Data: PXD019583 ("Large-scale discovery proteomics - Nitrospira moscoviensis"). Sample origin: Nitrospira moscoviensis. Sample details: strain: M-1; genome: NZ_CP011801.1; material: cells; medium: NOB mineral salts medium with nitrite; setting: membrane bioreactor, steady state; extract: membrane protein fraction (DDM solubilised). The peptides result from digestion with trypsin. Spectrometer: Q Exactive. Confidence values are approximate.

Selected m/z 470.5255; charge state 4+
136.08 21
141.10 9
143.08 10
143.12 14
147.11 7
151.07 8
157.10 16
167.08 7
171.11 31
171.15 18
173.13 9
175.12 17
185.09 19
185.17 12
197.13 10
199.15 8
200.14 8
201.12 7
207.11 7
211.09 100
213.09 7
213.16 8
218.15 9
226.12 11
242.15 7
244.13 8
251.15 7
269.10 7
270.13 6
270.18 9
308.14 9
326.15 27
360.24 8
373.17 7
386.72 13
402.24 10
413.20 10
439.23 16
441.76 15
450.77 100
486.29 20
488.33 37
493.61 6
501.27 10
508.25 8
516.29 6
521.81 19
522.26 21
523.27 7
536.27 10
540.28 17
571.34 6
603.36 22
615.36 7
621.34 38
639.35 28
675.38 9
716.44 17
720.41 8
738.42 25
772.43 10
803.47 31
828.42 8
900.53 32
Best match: TSHITVVVAAPSLDGKRK (firm)
Share of listed intensity explained: 64%
Bonds covered: 13 of 17
Protein match: Large ribosomal subunit protein uL22 (rplV, A0A0K2G9U8)
Location: 101-118
Organism: Nitrospira moscoviensis
Neutral mass: 1878.073 Da
Order not fixed by the main ion series: T1-H3, G15-R17
Peak identities: 147.11 is y1 | 488.33 is y4 | 603.36 is y5 | 716.44 is y6 | 803.47 is y7 | 402.24 is y7 2+ | 900.53 is y8 | 450.77 is y8 2+ | 486.29 is y9 2+ | 521.81 is y10 2+ | 571.34 is y11 2+ | 326.15 is b3 | 439.23 is b4 | 540.28 is b5 | 639.35 is b6 | 738.42 is b7 | 441.76 is y8-H2O 2+ | 308.14 is b3-H2O | 621.34 is b6-H2O | 720.41 is b7-H2O | 143.08 is int(AA) | 143.12 is int(VA-CO) | 157.10 is int(PS-CO) | 167.08 is int(PS-H2O) | 171.11 is int(VA) | 171.15 is int(VV-CO) | 173.13 is int(TV-CO) | 185.09 is int(PS) | 199.15 is int(VV) | 201.12 is int(TV) | 242.15 is int(VAA) | 251.15 is int(HI) | 270.18 is int(VVA) | 373.17 is int(SLDG) | 413.20 is int(PSLD)